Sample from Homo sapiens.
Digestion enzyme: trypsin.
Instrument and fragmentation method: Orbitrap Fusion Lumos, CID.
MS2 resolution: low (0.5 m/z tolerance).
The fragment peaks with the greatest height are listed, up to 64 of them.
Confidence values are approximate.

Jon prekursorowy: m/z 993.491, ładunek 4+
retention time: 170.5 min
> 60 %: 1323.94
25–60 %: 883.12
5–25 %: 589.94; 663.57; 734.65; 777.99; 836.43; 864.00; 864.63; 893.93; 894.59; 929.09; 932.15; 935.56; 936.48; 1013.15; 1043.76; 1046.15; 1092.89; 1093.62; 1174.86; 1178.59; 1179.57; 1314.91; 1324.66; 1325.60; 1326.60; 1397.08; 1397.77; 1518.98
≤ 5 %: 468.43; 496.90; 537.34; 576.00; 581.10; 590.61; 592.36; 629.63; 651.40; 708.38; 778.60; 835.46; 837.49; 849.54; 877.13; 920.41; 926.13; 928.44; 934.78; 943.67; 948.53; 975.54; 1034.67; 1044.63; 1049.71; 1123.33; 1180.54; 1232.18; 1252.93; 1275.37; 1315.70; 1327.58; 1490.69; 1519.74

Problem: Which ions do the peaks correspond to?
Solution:
537.34  b3
589.94  b9²⁺
592.36  y3
651.40  b4
663.57  b10²⁺
708.38  b5
734.65  y12²⁺
835.46  y14²⁺
836.43  b6
837.49  b6 13C
849.54  y6
864.00  y15²⁺
883.12  y23³⁺
928.44  y16²⁺
932.15  y24³⁺
935.56  b7
936.48  b7 13C
948.53  y7
1043.76  y18²⁺
1174.86  y20²⁺
1178.59  b9
1179.57  b9 13C
1275.37  y22²⁺
1323.94  y23²⁺
1518.98  y26²⁺

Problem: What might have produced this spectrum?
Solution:
1. [TMT6plex]-GSYNGQVGWFPSNYVTEEGDSPLGDHVGSLSEK[TMT6plex]: fairly high

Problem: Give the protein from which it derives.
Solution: SH2/SH3 adapter protein NCK1 (NCK1, P16333), residues 146 to 178.